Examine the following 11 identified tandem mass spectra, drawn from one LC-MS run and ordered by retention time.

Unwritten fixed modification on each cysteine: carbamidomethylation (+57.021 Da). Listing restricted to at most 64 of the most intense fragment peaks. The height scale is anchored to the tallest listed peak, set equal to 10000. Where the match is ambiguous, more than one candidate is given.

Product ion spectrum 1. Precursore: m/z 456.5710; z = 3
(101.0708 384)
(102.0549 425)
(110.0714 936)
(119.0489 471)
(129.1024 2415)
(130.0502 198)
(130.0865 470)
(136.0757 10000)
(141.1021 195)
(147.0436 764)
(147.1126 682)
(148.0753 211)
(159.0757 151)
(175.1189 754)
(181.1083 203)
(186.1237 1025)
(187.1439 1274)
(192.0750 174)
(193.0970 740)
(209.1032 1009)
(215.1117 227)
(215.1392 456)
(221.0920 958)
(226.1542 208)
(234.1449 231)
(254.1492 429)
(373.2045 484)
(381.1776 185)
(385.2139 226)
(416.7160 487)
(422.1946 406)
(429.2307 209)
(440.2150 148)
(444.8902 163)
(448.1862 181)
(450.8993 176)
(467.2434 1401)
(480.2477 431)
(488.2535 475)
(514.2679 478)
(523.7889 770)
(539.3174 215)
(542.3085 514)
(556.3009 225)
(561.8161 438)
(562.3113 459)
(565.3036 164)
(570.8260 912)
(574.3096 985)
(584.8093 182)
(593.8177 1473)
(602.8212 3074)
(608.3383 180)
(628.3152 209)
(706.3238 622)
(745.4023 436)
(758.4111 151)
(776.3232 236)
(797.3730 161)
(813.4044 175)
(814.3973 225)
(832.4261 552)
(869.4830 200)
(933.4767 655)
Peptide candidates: {"YGTITSHKVM(+15.99)SK": "99%"}
Mods: oxidation on M10; Chemical formula: C59H98N16O19S; Mass error: -0.2 ppm; Explained intensity: 70%; Measured neutral mass: 1366.691 Da; Residues whose order the peaks leave open: none
Identified fragments: 147.11 y_1, 234.14 y_2, 381.18 y_3, 480.25 y_4, 608.34 y_5, 745.40 y_6, 373.20 y_6(2+), 832.43 y_7, 416.72 y_7(2+), 933.48 y_8, 467.24 y_8(2+), 523.79 y_9(2+), 574.31 y_10(2+), 602.82 y_11(2+), 221.09 b_2, 129.10 y_1-H2O, 130.09 y_1-NH3, 869.48 y_8-CH4SO, 542.31 y_10-CH4SO(2+), 565.30 y_10-H2O(2+), 593.82 y_11-H2O(2+), 193.10 a_2, 450.90 prec-NH3(3+), 159.08 internal GT, 187.14 internal TI-CO, 215.14 internal TI, 110.07 H immonium, 136.08 Y immonium

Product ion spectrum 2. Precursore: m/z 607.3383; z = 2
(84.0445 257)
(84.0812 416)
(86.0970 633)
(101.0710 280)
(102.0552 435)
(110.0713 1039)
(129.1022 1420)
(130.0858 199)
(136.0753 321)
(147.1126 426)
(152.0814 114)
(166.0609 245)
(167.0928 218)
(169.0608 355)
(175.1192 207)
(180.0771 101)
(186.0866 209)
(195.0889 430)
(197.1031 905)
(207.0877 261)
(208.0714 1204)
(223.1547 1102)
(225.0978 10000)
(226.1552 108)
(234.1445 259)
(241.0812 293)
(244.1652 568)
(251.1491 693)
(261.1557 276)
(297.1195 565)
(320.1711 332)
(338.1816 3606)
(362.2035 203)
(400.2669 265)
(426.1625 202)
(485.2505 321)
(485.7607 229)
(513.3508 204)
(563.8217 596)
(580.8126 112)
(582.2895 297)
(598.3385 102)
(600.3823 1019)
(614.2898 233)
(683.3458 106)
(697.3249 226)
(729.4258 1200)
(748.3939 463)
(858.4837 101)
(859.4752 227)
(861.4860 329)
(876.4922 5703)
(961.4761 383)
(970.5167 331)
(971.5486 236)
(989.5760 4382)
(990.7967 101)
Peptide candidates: {"SHIFESLRPK": "99%"}
Mods: none; Chemical formula: C55H88N16O15; Mass error: +0.4 ppm; Explained intensity: 82%; Measured neutral mass: 1212.662 Da; Residues whose order the peaks leave open: none
Identified fragments: 147.11 y_1, 244.17 y_2, 400.27 y_3, 513.35 y_4, 600.38 y_5, 729.43 y_6, 876.49 y_7, 989.58 y_8, 563.82 y_9(2+), 225.10 b_2, 338.18 b_3, 485.25 b_4, 614.29 b_5, 970.52 b_8, 485.76 b_8(2+), 129.10 y_1-H2O, 130.09 y_1-NH3, 226.16 y_2-H2O, 858.48 y_7-H2O, 207.09 b_2-H2O, 320.17 b_3-H2O, 197.10 a_2, 598.34 prec-H2O(2+), 223.15 internal HI-CO, 251.15 internal HI, 84.04 E-H2O immonium, 84.08 K-NH3 immonium, 86.10 L/I immonium, 102.06 E immonium, 110.07 H immonium

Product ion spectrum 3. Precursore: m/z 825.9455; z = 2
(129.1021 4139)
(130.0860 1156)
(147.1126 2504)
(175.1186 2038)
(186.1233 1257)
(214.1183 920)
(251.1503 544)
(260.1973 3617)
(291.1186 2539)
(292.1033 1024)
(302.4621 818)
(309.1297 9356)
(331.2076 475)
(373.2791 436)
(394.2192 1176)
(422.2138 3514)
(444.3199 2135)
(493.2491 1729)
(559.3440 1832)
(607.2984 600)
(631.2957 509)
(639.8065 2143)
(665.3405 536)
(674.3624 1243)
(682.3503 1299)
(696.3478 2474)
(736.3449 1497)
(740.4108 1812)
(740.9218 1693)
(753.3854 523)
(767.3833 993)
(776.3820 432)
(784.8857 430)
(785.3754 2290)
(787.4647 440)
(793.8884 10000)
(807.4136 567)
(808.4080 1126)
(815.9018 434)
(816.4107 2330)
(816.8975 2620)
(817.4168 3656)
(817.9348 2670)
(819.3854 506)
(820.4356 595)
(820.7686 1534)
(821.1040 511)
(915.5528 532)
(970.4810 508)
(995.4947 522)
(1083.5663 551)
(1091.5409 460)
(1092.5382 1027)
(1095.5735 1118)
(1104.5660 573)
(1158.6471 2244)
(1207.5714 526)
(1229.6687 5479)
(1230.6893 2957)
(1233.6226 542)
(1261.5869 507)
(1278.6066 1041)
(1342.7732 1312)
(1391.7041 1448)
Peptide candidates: {"GNHIANEKIDDAIIK": "99%"}
Mods: none; Chemical formula: C71H119N21O24; Mass error: +1.7 ppm; Explained intensity: 59%; Measured neutral mass: 1649.876 Da; Residues whose order the peaks leave open: G1-N2
Identified fragments: 147.11 y_1, 260.20 y_2, 373.28 y_3, 444.32 y_4, 559.34 y_5, 674.36 y_6, 787.46 y_7, 915.55 y_8, 1158.65 y_10, 1229.67 y_11, 1342.77 y_12, 740.41 y_13(2+), 309.13 b_3, 422.21 b_4, 493.25 b_5, 607.30 b_6, 736.34 b_7, 1092.54 b_10, 1207.57 b_11, 1278.61 b_12, 639.81 b_12(2+), 1391.70 b_13, 696.35 b_13(2+), 129.10 y_1-H2O, 130.09 y_1-NH3, 291.12 b_3-H2O, 292.10 b_3-NH3, 1261.59 b_12-NH3, 631.30 b_12-NH3(2+), 394.22 a_4, 817.42 prec-NH3(2+), 251.15 internal HI

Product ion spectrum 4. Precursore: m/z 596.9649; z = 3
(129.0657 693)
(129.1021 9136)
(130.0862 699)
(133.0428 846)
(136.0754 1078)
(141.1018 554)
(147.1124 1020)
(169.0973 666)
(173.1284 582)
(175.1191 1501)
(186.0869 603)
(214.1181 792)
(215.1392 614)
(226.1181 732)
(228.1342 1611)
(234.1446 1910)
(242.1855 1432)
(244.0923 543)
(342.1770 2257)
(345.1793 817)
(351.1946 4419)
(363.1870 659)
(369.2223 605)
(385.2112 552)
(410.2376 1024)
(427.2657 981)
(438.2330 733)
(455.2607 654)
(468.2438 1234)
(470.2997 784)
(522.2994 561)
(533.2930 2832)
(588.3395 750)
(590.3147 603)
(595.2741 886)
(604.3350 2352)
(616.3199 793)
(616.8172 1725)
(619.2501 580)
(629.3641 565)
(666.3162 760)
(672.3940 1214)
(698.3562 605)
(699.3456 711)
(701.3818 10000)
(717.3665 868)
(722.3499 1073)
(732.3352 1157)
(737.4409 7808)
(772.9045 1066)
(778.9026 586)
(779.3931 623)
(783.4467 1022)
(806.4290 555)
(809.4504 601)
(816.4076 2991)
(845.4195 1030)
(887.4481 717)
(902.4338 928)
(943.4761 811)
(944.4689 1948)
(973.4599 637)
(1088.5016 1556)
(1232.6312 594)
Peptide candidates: {"IKLDSCQGADPAGLESK": "99%"}
Mods: only the fixed ones; Chemical formula: C74H125N21O28S; Mass error: +0.3 ppm; Explained intensity: 58%; Measured neutral mass: 1787.873 Da; Residues whose order the peaks leave open: I1-K2, L3-D4, S5-C6, G13-L14
Identified fragments: 147.11 y_1, 234.14 y_2, 363.19 y_3, 533.29 y_5, 604.34 y_6, 701.38 y_7, 351.19 y_7(2+), 816.41 y_8, 887.45 y_9, 944.47 y_10, 242.19 b_2, 470.30 b_4, 717.37 b_6, 845.42 b_7, 902.43 b_8, 1088.50 b_10, 129.10 y_1-H2O, 130.09 y_1-NH3, 345.18 y_3-H2O, 699.35 b_6-H2O, 129.07 internal GA, 141.10 internal PA-CO, 169.10 internal PA, 186.09 internal QG, 226.12 internal PAG, 244.09 internal GAD, 468.24 internal PAGLE, 133.04 C(cam) immonium

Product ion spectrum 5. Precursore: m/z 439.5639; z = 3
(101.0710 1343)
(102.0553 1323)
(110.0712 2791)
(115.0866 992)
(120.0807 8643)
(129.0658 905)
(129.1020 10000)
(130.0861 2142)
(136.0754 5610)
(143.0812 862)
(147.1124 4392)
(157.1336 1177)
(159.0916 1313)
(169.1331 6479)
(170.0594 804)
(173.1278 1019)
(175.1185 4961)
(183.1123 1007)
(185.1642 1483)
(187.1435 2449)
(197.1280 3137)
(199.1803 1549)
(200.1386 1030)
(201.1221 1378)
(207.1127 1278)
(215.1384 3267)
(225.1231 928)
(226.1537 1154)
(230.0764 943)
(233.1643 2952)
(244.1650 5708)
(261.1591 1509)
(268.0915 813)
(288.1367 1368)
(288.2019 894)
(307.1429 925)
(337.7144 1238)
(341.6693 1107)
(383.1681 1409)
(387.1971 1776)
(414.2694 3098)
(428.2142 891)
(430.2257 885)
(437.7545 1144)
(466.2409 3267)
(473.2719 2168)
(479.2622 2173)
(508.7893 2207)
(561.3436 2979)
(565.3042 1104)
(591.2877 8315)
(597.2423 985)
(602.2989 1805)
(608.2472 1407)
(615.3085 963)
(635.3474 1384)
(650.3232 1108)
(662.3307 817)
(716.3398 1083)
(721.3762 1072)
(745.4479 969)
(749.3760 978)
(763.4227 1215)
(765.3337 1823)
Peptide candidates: {"NDAAAELDRITK": "90%"}
Mods: none; Chemical formula: C54H93N17O21; Mass error: -2.5 ppm; Explained intensity: 18%; Measured neutral mass: 1315.670 Da; Residues whose order the peaks leave open: N1-D2, L7-T11
Identified fragments: 147.11 y_1, 745.45 y_6, 437.75 y_7(2+), 473.27 y_8(2+), 508.79 y_9(2+), 230.08 b_2, 129.10 y_1-H2O, 130.09 y_1-NH3, 102.06 E immonium
Probably mixed in: FRPSNFVYQR, charge 3, m/z 438.56; its peaks: 175.12 y_1, 466.24 y_3, 565.30 y_4, 602.30 b_5, 749.38 b_6

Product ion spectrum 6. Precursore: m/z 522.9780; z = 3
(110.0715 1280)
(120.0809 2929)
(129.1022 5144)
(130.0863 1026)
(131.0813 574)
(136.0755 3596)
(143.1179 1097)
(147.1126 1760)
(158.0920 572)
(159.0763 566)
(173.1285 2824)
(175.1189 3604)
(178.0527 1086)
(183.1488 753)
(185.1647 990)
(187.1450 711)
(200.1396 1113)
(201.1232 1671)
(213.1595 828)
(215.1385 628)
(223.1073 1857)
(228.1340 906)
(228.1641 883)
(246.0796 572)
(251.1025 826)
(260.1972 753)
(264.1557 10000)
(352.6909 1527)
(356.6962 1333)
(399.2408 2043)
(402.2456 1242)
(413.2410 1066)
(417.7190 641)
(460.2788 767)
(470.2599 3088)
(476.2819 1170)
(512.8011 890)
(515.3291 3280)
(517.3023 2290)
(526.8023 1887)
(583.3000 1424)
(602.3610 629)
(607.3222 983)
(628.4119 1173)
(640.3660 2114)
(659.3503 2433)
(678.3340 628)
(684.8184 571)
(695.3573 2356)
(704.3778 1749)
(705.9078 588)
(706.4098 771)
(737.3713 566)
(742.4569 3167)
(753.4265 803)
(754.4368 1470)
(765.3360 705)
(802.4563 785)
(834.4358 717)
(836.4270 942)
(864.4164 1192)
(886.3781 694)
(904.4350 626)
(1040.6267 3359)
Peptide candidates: {"RRVDGAGINIINLR": "99%"}
Mods: none; Chemical formula: C66H119N25O19; Mass error: +0.5 ppm; Explained intensity: 44%; Measured neutral mass: 1565.912 Da; Residues whose order the peaks leave open: R2-D4, G5-G7
Identified fragments: 175.12 y_1, 402.25 y_3, 515.33 y_4, 628.41 y_5, 742.46 y_6, 1040.63 y_10, 705.91 y_13(2+), 264.16 b_4(2+), 356.70 b_7(2+), 413.24 b_8(2+), 470.26 b_9(2+), 526.80 b_10(2+), 640.37 b_12(2+), 158.09 y_1-NH3, 695.36 b_7-NH3, 517.30 prec-NH3(3+), 200.14 internal IN-CO, 228.13 internal IN, 706.41 y_13(2+) iso1

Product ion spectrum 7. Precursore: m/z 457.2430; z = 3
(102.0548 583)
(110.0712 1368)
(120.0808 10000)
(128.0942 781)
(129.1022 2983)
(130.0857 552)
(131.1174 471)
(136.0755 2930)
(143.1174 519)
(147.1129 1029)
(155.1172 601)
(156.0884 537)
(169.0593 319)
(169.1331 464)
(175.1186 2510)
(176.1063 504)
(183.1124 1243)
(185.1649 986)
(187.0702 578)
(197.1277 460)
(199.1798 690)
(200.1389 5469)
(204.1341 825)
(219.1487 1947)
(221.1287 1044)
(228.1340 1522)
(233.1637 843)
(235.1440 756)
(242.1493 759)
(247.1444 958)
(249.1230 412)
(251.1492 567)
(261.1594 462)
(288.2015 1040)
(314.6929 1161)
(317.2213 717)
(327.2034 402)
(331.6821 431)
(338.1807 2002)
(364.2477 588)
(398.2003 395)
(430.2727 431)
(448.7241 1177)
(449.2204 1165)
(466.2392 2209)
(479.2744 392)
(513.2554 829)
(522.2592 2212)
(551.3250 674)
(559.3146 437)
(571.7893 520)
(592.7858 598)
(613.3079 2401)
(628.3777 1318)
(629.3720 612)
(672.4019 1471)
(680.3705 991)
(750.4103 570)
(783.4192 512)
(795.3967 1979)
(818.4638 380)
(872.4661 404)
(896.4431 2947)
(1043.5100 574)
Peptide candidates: {"NLVFTDETFKR": "99%"}
Mods: none; Chemical formula: C62H96N16O19; Mass error: +2.5 ppm; Explained intensity: 49%; Measured neutral mass: 1368.707 Da; Residues whose order the peaks leave open: N1-L2, T8-K10
Identified fragments: 175.12 y_1, 551.33 y_4, 680.37 y_5, 795.40 y_6, 398.20 y_6(2+), 896.44 y_7, 448.72 y_7(2+), 1043.51 y_8, 522.26 y_8(2+), 571.79 y_9(2+), 228.13 b_2, 327.20 b_3, 331.68 y_5-H2O(2+), 513.26 y_8-H2O(2+), 200.14 a_2, 219.15 internal VF-CO, 221.13 internal FT-CO, 247.14 internal VF, 249.12 internal FT, 102.05 E immonium, 120.08 F immonium

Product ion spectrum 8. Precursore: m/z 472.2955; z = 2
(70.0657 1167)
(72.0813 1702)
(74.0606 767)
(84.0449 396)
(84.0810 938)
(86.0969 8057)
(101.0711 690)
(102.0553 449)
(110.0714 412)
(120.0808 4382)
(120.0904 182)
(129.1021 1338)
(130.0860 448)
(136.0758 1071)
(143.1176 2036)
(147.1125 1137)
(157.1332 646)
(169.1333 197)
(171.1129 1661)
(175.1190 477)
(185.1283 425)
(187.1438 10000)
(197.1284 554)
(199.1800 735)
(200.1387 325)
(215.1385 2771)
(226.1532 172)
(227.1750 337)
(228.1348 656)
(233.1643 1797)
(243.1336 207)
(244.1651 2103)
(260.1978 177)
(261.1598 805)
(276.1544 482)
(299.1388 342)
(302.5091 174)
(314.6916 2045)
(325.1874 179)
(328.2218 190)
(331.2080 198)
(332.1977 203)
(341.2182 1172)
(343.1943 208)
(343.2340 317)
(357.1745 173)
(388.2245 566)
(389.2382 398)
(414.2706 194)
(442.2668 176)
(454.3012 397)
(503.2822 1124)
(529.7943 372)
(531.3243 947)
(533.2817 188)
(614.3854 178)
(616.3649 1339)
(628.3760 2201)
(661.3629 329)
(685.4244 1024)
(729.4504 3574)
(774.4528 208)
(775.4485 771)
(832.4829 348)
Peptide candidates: {"TLLINLEK": "99%"}
Mods: none; Chemical formula: C43H78N10O13; Mass error: +1.6 ppm; Explained intensity: 55%; Measured neutral mass: 942.576 Da; Residues whose order the peaks leave open: T1-L2
Identified fragments: 147.11 y_1, 276.15 y_2, 389.24 y_3, 503.28 y_4, 616.36 y_5, 729.45 y_6, 215.14 b_2, 328.22 b_3, 129.10 y_1-H2O, 130.09 y_1-NH3, 197.13 b_2-H2O, 74.06 a_1, 187.14 a_2, 199.18 internal LL-CO, 200.14 internal IN-CO, 227.18 internal LL, 228.13 internal IN, 243.13 internal LE, 341.22 internal LIN, 357.17 internal NLE, 454.30 internal LLIN, 84.04 E-H2O immonium, 84.08 K-NH3 immonium, 86.10 L/I immonium, 102.06 E immonium
Probably mixed in: IFALSAVPK, charge 2, m/z 473.29; its peaks: 244.17 y_2, 261.16 b_2, 332.20 b_3, 343.23 y_3, 414.27 y_4, 614.39 y_6, 685.42 y_7

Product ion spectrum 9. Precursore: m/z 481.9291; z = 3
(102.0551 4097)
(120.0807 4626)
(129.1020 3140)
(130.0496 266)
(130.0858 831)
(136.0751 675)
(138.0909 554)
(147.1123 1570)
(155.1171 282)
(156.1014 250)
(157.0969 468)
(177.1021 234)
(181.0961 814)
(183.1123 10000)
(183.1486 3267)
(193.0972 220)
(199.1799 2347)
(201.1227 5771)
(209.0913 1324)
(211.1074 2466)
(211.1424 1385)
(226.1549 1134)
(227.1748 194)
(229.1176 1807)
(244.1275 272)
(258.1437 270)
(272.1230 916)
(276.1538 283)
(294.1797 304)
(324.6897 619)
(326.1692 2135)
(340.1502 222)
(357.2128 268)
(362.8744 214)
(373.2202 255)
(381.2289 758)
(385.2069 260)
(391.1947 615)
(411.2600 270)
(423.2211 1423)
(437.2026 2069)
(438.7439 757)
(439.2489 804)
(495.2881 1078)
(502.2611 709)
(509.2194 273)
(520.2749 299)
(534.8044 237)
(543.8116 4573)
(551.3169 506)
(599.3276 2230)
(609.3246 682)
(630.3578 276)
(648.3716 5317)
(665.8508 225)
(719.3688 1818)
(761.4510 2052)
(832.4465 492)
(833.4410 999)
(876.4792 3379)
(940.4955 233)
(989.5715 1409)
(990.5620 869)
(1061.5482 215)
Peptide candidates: {"EVEPLDLPKFEK": "99%"}
Mods: none; Chemical formula: C67H106N14O21; Mass error: -0.2 ppm; Explained intensity: 70%; Measured neutral mass: 1442.765 Da; Residues whose order the peaks leave open: E1-V2
Identified fragments: 147.11 y_1, 276.15 y_2, 423.22 y_3, 551.32 y_4, 648.37 y_5, 324.69 y_5(2+), 761.45 y_6, 381.23 y_6(2+), 876.48 y_7, 438.74 y_7(2+), 989.57 y_8, 495.29 y_8(2+), 543.81 y_9(2+), 362.87 y_9(3+), 229.12 b_2, 129.10 y_1-H2O, 130.09 y_1-NH3, 258.14 y_2-H2O, 630.36 y_5-H2O, 534.80 y_9-H2O(2+), 599.33 y_10-H2O(2+), 211.11 b_2-H2O, 340.15 b_3-H2O, 437.20 b_4-H2O, 102.06 a_1, 201.12 a_2, 183.15 internal PL-CO, 211.14 internal PL, 226.15 internal PK, 326.17 internal VEP, 373.22 internal PKF, 502.26 internal PKFE, 120.08 F immonium, 439.25 y_7(2+) iso1

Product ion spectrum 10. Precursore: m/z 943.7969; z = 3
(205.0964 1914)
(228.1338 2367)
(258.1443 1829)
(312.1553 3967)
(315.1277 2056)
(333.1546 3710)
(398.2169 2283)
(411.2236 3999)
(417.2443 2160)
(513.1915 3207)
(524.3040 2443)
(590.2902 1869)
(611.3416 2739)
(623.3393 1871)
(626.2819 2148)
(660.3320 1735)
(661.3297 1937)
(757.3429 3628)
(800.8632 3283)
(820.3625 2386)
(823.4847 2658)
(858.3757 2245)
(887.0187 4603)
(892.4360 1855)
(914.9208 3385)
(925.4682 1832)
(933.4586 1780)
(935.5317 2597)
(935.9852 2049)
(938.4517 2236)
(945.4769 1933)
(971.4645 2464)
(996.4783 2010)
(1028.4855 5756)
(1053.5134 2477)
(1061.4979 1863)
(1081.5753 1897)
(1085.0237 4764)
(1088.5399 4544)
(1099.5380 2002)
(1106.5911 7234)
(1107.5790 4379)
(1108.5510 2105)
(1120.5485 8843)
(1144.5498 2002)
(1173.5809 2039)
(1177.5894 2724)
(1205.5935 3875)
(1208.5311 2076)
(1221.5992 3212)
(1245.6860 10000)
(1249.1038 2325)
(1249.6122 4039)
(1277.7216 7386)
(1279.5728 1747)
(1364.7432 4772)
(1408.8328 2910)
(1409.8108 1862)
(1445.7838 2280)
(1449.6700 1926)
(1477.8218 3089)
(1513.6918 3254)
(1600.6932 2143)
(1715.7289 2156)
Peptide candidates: {"FGQSGIAINLIDSPHAM(+15.99)QLCQDIER": "99%"}
Mods: oxidation on M17; Chemical formula: C120H193N35O40S2; Mass error: +3.6 ppm; Explained intensity: 43%; Measured neutral mass: 2828.369 Da; Residues whose order the peaks leave open: F1-G2, G5-I6, P14-H15, Q21-D22, I23-R25
Identified fragments: 417.24 y_3, 660.33 y_5, 820.36 y_6, 933.46 y_7, 1061.50 y_8, 1208.53 y_9, 1279.57 y_10, 1513.69 y_12, 757.34 y_12(2+), 1600.69 y_13, 800.86 y_13(2+), 1715.73 y_14, 858.38 y_14(2+), 914.92 y_15(2+), 971.46 y_16(2+), 1028.49 y_17(2+), 1085.02 y_18(2+), 1120.55 y_19(2+), 1205.59 y_21(2+), 1249.10 y_22(2+), 205.10 b_2, 333.15 b_3, 590.29 b_6, 661.33 b_7, 996.48 y_17-CH4SO(2+), 1088.54 y_19-CH4SO(2+), 258.14 internal SGI, 1249.61 y_22(2+) iso1

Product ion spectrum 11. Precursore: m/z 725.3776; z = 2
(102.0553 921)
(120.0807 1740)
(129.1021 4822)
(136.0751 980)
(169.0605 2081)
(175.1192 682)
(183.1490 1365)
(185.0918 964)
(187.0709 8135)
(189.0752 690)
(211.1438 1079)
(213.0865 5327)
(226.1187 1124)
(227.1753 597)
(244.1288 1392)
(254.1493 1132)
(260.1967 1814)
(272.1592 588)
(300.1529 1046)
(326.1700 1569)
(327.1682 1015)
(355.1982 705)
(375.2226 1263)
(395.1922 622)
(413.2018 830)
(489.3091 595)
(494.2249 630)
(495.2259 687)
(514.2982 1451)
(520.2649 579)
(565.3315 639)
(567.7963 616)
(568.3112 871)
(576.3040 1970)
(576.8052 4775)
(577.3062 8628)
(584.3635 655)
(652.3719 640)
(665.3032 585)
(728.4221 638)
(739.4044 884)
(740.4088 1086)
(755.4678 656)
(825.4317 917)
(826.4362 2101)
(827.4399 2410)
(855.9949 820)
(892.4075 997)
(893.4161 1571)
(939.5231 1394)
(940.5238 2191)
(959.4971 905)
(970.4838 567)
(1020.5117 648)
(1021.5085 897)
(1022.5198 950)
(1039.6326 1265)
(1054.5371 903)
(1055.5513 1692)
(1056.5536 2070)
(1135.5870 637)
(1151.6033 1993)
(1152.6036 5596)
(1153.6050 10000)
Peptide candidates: {"EGLPDLSSYLDKL": "90%"}
Mods: none; Chemical formula: C65H104N14O23; Mass error: +0.5 ppm; Explained intensity: 17%; Measured neutral mass: 1448.741 Da; Residues whose order the peaks leave open: E1-G2, P4-L6, S7-L10, K12-L13
Identified fragments: 260.20 y_2, 375.22 y_3, 825.43 y_7, 187.07 b_2, 300.15 b_3, 169.06 b_2-H2O, 494.22 b_5-H2O, 102.06 a_1, 272.16 a_3, 136.08 Y immonium

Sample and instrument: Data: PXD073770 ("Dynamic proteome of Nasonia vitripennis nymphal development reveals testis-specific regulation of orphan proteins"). Organism: Nasonia vitripennis. Digest: trypsin. Instrument = Q Exactive HF.